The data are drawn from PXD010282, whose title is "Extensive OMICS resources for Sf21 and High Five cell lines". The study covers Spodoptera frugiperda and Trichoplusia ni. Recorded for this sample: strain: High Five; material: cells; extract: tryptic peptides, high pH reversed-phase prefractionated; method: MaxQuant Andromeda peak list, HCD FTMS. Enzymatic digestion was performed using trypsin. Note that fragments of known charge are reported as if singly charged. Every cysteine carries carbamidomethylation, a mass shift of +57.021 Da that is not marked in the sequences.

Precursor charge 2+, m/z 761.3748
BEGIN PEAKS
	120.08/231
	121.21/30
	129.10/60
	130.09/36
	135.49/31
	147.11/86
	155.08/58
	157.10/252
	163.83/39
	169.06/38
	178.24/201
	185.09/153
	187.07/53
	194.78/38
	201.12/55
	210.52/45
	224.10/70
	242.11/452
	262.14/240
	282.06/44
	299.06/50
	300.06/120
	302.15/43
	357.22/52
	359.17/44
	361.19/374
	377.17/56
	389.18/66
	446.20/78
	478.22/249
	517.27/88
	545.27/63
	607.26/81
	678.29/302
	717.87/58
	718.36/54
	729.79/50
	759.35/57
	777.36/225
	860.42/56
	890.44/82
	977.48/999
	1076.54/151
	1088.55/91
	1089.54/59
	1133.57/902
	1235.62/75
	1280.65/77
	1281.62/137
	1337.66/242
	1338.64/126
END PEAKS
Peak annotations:
147.11 y1 +K
262.14 y2 +D
377.17 y3 +D
478.22 y4 +T
607.26 y5 +E
678.29 y6 +A
777.36 y7 +V
890.44 y8 +L
977.48 y9 +S
1076.54 y10 +V
1133.57 y11 +G
1280.65 y12 +F
1337.66 y13 +G
717.87 y14^2 +P
185.09 b2 +SP
242.11 b3 +G
389.18 b4 +F
446.20 b5 +G
545.27 b6 +V
129.10 y1-H2O
130.09 y1-NH3
759.35 y7-H2O
224.10 b3-H2O
157.10 a2
361.19 a4
517.27 a6
155.08 internal-PG
201.12 internal-SL
357.22 internal-GVSL
359.17 internal-PGFG
120.08 imm(F)
Proposed sequence: SPGFGVSLVAETDDK 0.99
Mass error: -0.5 ppm
Bonds covered: 14 of 14
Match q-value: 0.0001
Protein: RNA 3'-terminal phosphate cyclase-like protein (LOC113501719, A0A7E5WDC7)
Order not shown by the fragments: none